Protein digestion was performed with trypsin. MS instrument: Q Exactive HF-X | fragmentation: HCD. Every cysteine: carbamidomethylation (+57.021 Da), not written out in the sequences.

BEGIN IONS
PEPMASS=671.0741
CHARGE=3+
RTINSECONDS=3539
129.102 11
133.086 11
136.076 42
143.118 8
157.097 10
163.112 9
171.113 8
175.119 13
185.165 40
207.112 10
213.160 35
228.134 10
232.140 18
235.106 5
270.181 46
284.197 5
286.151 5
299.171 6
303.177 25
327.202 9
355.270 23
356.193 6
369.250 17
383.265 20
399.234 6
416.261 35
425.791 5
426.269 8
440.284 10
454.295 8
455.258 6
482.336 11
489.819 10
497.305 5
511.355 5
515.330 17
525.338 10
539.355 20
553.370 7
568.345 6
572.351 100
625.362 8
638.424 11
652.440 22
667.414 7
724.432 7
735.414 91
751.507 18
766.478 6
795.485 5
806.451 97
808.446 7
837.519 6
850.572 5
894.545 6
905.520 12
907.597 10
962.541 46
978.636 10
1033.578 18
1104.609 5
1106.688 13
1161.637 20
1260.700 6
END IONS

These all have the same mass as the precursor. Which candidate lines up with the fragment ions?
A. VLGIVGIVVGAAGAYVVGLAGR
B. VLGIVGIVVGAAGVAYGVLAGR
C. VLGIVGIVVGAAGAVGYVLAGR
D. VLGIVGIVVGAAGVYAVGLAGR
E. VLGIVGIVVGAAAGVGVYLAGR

Which one? B, VLGIVGIVVGAAGVAYGVLAGR. For the b and y ions, the match counts are 22 for A, 25 for B, 23 for C, 23 for D and 20 for E.

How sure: very high
Peak identities: int. VG-CO (129.102), imm(Y) (136.076), int. LG-CO (143.118), int. VG (157.097), int. LG (171.113), y1 (175.119), a2 (185.165), int. AY-CO (207.112), b2 (213.160), int. VGA (228.134), y2 (232.140), int. AY (235.106), b3 (270.181), int. LGI (284.197), y3-NH3 (286.151), int. VGAA (299.171), y3 (303.177), int. GIVG (327.202), a4 (355.270), int. VGIV (369.250), b4 (383.265), y4-NH3 (399.234), y4 (416.261), b5 (482.336), y5 (515.330), b6 (539.355), y6 (572.351), b7 (652.440), y7 (735.414), b8 (751.507), y8 (806.451), b9 (850.572), y9 (905.520), b10 (907.597), y10 (962.541), b11 (978.636), y11 (1033.578), y12 (1104.609), b13 (1106.688), y13 (1161.637), y14 (1260.700)